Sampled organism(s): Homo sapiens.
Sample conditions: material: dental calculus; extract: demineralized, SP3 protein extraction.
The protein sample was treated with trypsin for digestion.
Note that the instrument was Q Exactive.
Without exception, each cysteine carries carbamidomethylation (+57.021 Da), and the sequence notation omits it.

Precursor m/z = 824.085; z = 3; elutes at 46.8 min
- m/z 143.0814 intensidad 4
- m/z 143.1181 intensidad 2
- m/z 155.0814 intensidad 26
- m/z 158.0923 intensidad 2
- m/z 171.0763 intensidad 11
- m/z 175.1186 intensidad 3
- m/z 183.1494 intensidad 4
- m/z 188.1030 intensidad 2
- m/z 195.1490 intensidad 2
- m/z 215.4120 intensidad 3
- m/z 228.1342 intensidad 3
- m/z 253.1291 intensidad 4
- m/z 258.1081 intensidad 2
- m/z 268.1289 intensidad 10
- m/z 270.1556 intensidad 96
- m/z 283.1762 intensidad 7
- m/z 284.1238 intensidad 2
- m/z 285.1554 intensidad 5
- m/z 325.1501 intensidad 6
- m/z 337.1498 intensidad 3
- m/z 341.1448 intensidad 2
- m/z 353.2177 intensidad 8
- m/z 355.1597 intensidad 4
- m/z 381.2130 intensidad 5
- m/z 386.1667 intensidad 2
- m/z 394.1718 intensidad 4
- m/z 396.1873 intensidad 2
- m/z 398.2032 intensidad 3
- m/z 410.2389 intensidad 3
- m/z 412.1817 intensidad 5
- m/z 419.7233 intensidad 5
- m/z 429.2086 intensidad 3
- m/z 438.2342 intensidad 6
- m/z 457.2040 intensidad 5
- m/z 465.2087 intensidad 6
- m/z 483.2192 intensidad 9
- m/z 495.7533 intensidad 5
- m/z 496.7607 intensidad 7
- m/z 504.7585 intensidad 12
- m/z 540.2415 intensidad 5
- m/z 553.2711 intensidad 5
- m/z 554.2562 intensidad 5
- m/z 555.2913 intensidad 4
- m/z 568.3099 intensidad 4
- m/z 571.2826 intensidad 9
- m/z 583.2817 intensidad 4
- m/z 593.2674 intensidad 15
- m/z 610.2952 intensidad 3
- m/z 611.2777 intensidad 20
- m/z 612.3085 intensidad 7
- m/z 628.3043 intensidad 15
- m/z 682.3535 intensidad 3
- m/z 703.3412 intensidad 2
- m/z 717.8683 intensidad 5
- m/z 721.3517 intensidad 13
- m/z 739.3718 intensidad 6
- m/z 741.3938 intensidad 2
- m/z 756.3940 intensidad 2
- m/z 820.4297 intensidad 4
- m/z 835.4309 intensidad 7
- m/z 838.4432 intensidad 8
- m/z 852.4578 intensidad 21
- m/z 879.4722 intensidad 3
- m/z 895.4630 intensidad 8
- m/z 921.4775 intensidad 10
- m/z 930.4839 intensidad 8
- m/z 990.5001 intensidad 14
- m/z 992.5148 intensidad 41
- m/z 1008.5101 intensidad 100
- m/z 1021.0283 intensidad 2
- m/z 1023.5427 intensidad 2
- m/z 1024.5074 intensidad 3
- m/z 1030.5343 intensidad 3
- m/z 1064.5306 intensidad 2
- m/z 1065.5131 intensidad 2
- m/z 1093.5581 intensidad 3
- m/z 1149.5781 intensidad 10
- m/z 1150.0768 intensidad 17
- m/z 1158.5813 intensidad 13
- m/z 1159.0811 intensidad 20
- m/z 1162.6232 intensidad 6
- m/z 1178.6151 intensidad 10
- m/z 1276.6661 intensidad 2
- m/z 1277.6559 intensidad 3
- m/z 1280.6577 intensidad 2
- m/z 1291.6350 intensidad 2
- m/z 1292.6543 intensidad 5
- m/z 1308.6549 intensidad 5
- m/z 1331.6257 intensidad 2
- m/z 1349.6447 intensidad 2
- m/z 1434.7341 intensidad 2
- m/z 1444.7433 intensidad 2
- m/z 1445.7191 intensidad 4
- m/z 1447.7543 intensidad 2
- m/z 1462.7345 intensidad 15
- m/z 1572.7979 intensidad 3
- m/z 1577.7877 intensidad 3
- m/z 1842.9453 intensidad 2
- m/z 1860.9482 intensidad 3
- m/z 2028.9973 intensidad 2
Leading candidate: GPP[+15.9949]GSAGAPGKDGLNGLP[+15.9949]GPIGP[+15.9949]P[+15.9949]GP[+15.9949]R
Chance of being right: 0.75
Also possible: none of these [0.25]
Observed mass: 2469.233 Da
Peaks accounted for: 143.08 (int P[+15.9949]G-CO); 155.08 (b2); 158.09 (y1-NH3); 171.08 (int P[+15.9949]G); 175.12 (y1); 228.13 (int LN); 258.11 (int P[+15.9949]GS); 268.13 (b3); 270.16 (y2-H2O); 283.18 (int PGK); 284.12 (int GP[+15.9949]P[+15.9949]); 285.16 (int GLN); 325.15 (b4); 341.14 (int GP[+15.9949]P[+15.9949]G); 355.16 (int PP[+15.9949]GS); 381.21 (int LP[+15.9949]GP); 386.17 (int P[+15.9949]GSAG); 394.17 (b5-H2O); 398.20 (int PGKD); 412.18 (b5); 419.72 (y8++); 438.23 (int P[+15.9949]GPIG); 457.20 (int P[+15.9949]GSAGA); 465.21 (b6-H2O); 483.22 (b6); 504.76 (y10++); 540.24 (b7); 554.26 (y5-NH3); 568.31 (int PGKDGL); 571.28 (y5); 583.28 (a8); 593.27 (b8-H2O); 611.28 (b8); 628.30 (y6); 741.39 (y7); 838.44 (y8); 895.46 (y9); 921.48 (y19-H2O++); 930.48 (y19++); 1008.51 (y10); 1021.03 (y22-H2O++); 1149.58 (y25-H2O++); 1150.08 (y25-NH3++); 1158.58 (y25++); 1159.08 (y25++ 13C); 1178.62 (y12); 1292.65 (y13); 1331.63 (b16-H2O); 1349.64 (b16); 1434.73 (a17); 1462.73 (b17); 1577.79 (y16); 1842.95 (b21)